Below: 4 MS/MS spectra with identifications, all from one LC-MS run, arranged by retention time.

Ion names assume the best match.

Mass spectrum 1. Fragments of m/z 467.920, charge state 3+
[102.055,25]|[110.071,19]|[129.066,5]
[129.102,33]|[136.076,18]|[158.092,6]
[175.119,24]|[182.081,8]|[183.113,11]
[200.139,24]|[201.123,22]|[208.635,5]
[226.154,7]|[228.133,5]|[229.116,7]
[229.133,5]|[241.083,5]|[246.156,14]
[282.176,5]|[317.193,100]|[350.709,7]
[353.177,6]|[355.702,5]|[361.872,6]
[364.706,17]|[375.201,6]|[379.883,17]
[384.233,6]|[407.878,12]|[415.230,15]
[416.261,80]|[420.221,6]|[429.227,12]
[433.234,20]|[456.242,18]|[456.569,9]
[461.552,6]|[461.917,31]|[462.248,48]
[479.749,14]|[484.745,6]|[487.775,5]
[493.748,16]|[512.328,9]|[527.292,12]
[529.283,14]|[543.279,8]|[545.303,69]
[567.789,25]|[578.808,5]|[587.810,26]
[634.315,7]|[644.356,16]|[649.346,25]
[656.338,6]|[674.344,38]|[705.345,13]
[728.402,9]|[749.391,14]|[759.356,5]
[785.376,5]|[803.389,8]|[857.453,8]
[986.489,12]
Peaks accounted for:
- 102.055: Imm-E
- 158.092: y(1)-NH3
- 175.119: y(1)
- 200.139: a(2)
- 201.123: EV-CO internal
- 208.635: y(4) 2+
- 228.133: b(2)
- 229.116: EV internal
- 229.133: y(2)-NH3
- 246.156: y(2)
- 317.193: y(3)
- 355.702: b(6)-H2O 2+
- 364.706: b(6) 2+
- 384.233: b(3)
- 416.261: y(4)
- 420.221: b(7)-H2O 2+
- 429.227: b(7) 2+
- 461.917: precursor-H2O 3+
- 462.248: precursor-NH3 3+
- 484.745: b(8)-H2O 2+
- 493.748: b(8) 2+
- 512.328: b(4)
- 527.292: y(5)-H2O
- 543.279: b(9) 2+
- 545.303: y(5)
- 587.810: y(10) 2+
- 644.356: y(11) 2+
- 656.338: y(6)-H2O
- 674.344: y(6)
- 728.402: b(6)
- 785.376: y(7)-H2O
- 803.389: y(7)
- 857.453: b(7)
- 986.489: b(8)
First choice: NLRKSEEEVAAR
Confidence: confident, 99%
Calculated monoisotopic mass: 1400.7372 Da; Source protein: Lactotransferrin (LTF, P02788); Organism: Homo sapiens; Observed mass: 1400.738 Da

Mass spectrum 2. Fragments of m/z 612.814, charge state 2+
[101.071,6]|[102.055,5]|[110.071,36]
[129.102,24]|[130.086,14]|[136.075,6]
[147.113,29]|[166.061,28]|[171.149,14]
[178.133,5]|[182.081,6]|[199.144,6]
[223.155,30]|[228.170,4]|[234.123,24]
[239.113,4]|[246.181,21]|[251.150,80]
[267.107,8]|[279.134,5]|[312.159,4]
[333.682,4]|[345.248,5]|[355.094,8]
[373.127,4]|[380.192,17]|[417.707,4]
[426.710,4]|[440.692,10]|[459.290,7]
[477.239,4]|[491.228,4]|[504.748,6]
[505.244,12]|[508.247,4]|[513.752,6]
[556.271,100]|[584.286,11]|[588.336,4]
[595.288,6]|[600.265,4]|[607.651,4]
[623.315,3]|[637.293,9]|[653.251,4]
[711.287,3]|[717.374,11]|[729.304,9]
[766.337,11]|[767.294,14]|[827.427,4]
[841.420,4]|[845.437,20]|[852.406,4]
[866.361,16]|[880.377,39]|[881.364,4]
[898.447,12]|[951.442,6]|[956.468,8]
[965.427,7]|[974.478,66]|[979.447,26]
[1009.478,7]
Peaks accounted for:
- 101.071: Imm-Q
- 102.055: Imm-E
- 110.071: Imm-H
- 129.102: y(1)-H2O
- 130.086: y(1)-NH3
- 147.113: y(1)
- 171.149: VV-CO internal
- 199.144: VV internal
- 223.155: a(2)
- 228.170: y(2)-H2O
- 239.113: HE-CO internal
- 246.181: y(2)
- 251.150: b(2)
- 267.107: HE internal
- 345.248: y(3)
- 380.192: b(3)
- 440.692: b(7) 2+
- 459.290: y(4)
- 491.228: b(4)-NH3
- 508.247: b(4)
- 556.271: y(9) 2+
- 588.336: y(5)
- 637.293: b(5)
- 717.374: y(6)
- 766.337: b(6)
- 827.427: y(7)-H2O
- 845.437: y(7)
- 880.377: b(7)
- 956.468: y(8)-H2O
- 974.478: y(8)
- 979.447: b(8)
First choice: LHEQEENVVK
Confidence: confident, 99%
Calculated monoisotopic mass: 1223.6146 Da; Source protein: Ras GTPase-activating-like protein IQGAP2 (IQGAP2, Q13576); Organism: Homo sapiens; Observed mass: 1223.613 Da

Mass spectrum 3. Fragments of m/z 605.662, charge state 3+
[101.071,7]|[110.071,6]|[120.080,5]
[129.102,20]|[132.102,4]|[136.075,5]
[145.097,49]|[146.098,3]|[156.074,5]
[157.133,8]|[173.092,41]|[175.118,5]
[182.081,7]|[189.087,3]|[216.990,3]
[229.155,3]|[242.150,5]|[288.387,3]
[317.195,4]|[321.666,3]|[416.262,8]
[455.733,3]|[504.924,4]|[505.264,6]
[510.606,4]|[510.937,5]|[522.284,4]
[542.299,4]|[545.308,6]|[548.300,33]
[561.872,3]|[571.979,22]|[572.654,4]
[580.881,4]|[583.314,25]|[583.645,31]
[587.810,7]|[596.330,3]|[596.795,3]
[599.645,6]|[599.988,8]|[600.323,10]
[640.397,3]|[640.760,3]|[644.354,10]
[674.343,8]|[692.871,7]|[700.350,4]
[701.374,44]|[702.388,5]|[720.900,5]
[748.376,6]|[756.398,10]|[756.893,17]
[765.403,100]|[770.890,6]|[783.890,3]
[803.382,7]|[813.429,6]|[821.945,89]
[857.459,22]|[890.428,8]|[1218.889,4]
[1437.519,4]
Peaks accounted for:
- 101.071: Imm-Q
- 145.097: a(2)
- 173.092: b(2)
- 175.118: y(1)
- 242.150: IQ internal
- 317.195: y(3)
- 416.262: y(4)
- 510.606: y(13) 3+
- 510.937: y(13) 3+ isotope
- 545.308: y(5)
- 548.300: y(14) 3+
- 571.979: y(15) 3+
- 587.810: y(10) 2+
- 599.988: precursor-NH3 3+
- 600.323: precursor-NH3 3+ isotope
- 644.354: y(11) 2+
- 674.343: y(6)
- 692.871: y(12)-NH3 2+
- 700.350: b(12) 2+
- 701.374: y(12) 2+
- 756.398: y(13)-H2O 2+
- 756.893: y(13)-NH3 2+
- 765.403: y(13) 2+
- 803.382: y(7)
- 813.429: y(14)-NH3 2+
- 821.945: y(14) 2+
- 857.459: y(15) 2+
- 890.428: y(8)
First choice: TAIQNLRKSEEEVAAR
Confidence: confident, 99%
Calculated monoisotopic mass: 1813.9646 Da; Source protein: Lactotransferrin (LTF, P02788); Organism: Homo sapiens; Observed mass: 1813.964 Da

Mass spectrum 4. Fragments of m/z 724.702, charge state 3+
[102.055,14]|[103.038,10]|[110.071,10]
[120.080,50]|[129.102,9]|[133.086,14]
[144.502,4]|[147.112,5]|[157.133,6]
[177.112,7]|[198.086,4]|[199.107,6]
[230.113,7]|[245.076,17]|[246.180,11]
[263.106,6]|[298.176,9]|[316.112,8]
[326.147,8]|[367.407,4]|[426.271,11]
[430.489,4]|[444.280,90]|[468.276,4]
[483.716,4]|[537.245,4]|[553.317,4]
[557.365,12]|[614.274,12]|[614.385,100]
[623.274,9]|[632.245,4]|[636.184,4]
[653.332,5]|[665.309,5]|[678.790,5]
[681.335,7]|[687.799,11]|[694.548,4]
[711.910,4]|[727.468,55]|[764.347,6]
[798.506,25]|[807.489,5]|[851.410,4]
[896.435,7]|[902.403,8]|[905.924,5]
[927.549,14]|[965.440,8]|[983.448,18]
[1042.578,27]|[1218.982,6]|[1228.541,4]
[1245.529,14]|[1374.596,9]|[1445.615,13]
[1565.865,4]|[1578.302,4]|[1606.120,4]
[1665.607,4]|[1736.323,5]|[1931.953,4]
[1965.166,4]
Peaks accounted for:
- 102.055: Imm-E
- 110.071: Imm-H
- 120.080: Imm-F
- 129.102: y(1)-H2O
- 147.112: y(1)
- 198.086: b(3)-H2O
- 199.107: PT internal
- 230.113: TQ internal
- 245.076: DE internal
- 246.180: y(2)
- 298.176: PTV internal
- 316.112: DEA internal
- 326.147: b(4)-H2O
- 426.271: y(4)-H2O
- 444.280: y(4)
- 483.716: b(10)-NH3 2+
- 557.365: y(5)
- 614.274: b(12)-H2O 2+
- 614.385: y(6)
- 623.274: b(12) 2+
- 653.332: a(7)
- 678.790: b(13)-H2O 2+
- 681.335: b(7)
- 687.799: b(13) 2+
- 727.468: y(7)
- 798.506: y(8)
- 896.435: b(9)
- 927.549: y(9)
- 965.440: b(10)-H2O
- 983.448: b(10)
- 1042.578: y(10)
- 1228.541: b(12)-NH3
- 1245.529: b(12)
- 1374.596: b(13)
- 1445.615: b(14)
First choice: GGTQSLHTNSFDEALGLPTVK
Confidence: confident, 99%
Calculated monoisotopic mass: 2171.0859 Da; Source protein: Methylmalonyl-CoA mutase, mitochondrial (MMUT, P22033); Organism: Homo sapiens; Observed mass: 2171.084 Da

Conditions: The sample originates from Homo sapiens. Ion dissociation was performed by HCD.